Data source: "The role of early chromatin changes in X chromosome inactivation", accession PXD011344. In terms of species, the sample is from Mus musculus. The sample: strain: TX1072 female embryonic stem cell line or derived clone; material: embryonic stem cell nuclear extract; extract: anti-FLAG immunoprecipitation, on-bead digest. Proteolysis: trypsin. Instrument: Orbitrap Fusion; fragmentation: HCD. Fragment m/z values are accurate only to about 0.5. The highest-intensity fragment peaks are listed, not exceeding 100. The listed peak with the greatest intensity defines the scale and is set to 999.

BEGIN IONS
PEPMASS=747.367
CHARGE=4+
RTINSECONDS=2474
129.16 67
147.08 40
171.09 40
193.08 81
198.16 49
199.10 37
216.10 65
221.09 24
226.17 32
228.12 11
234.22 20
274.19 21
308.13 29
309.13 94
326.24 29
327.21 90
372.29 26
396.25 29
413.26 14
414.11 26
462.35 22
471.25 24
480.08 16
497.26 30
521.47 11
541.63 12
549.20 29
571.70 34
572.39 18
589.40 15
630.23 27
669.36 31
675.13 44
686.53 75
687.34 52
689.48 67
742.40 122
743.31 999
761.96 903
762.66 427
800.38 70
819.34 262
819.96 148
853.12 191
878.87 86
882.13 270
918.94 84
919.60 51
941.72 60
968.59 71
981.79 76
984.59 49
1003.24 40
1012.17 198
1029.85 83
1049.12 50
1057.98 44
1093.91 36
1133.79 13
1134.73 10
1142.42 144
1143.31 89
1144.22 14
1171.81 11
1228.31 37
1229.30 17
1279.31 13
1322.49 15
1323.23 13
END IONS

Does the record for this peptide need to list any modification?
None to report.

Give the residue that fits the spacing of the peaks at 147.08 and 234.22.
The spacing comes out at 87.14. That corresponds to serine (S), residue mass 87.03.

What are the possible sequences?
1) QSQSTGDPQGLQDRPSCFIPRVPGNSSK (very high, 99%)

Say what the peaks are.
129.16 y1-18
147.08 y1
198.16 b2-18
234.22 y2
326.24 b3-18
327.21 b3-17
471.25 y9^2
549.20 y15^3
630.23 y17^3
743.31 parent-18^4
761.96 y21^3
819.34 y23^3
853.12 y24^3
882.13 y25^3
1029.85 y19^2
1142.42 y21^2
1228.31 y23^2

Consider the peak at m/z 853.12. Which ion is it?
Peak at m/z 853.12, assigned y24^3: the last 24 residues (TGDPQGLQDRPSCFIPRVPGNSSK), charge 3+.

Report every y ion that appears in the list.
y1, y2, y9, y15, y17, y19, y21, y23, y24 and y25.